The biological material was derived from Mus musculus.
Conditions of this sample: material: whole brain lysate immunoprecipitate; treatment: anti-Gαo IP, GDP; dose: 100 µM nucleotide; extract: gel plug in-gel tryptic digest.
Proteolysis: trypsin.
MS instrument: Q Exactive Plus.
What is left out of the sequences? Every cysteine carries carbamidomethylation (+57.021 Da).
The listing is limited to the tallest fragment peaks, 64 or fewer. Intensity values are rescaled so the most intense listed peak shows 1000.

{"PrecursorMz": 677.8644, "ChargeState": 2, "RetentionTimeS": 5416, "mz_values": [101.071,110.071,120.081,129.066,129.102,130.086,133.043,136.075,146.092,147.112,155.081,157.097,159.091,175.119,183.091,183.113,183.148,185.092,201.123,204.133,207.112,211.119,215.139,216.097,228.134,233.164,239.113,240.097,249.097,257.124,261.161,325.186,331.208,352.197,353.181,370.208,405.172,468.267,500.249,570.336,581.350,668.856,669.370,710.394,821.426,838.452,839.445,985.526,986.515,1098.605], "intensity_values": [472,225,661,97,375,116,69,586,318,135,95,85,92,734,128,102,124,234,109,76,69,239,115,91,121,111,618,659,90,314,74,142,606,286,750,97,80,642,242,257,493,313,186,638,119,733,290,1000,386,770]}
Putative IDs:
1. QQLFQELHGVR (prob. 0.99)
Modified residues: none
Error: -0.8 ppm
Matched intensity: 72%
Bond coverage: 8 of 10
Neutral mass: 1353.714 Da
Assignments:
y1	175.12
y3	331.21
y4	468.27
y5	581.35
y6	710.39
y7	838.45
y8	985.53
y9	1098.61
b2	257.12
b3	370.21
y7-NH3	821.43
b2-H2O	239.11
b2-NH3	240.10
b3-H2O	352.20
b3-NH3	353.18
b4-NH3	500.25
a1	101.07
prec-H2O²⁺	668.86
GV-CO internal	129.10
GV internal	157.10
LF-CO internal	233.16
LF internal	261.16
imm H	110.07
imm F	120.08